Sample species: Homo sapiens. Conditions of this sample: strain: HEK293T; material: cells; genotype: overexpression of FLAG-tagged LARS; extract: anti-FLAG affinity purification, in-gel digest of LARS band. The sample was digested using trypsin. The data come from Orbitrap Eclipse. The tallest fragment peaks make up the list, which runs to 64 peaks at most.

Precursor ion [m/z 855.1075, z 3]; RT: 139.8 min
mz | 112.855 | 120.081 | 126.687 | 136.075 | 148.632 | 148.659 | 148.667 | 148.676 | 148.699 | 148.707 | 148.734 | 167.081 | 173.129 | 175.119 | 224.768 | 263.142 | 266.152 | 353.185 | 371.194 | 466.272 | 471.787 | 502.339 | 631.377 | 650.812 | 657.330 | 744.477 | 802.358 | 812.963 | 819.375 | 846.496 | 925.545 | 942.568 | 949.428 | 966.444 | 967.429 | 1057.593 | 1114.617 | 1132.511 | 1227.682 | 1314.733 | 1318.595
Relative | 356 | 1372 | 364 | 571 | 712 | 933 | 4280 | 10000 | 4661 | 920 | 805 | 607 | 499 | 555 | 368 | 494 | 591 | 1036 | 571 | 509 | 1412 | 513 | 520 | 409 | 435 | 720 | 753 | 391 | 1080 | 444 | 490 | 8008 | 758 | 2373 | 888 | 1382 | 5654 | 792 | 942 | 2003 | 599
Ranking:
- QWVEEFFPSVSLGDPTLETLLR	90%
Modified residues: none
Molecular formula: C119H179N27O36
Precursor mass error: +0.0 ppm
Intensity explained: 50%
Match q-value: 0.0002
Protein: Lipase maturation factor 2 (LMF2, Q9BU23)
Order not shown by the fragments: Q1-F6, P8-V10, P15-T16, T19-L21
Identified fragments:
942.568 y8+
1114.617 y10+
966.444 b7+
1314.733 y12+
471.787 y8++
1057.593 y9+
120.081 imm(F)
819.375 b6+
1227.682 y11+
1132.511 b9-H2O+
949.428 b7-NH3+
802.358 b6-NH3+
744.477 y6+
1318.595 b11-H2O+
371.194 int PSVS
175.119 y1+
631.377 y5+
502.339 y4+
925.545 y8-NH3+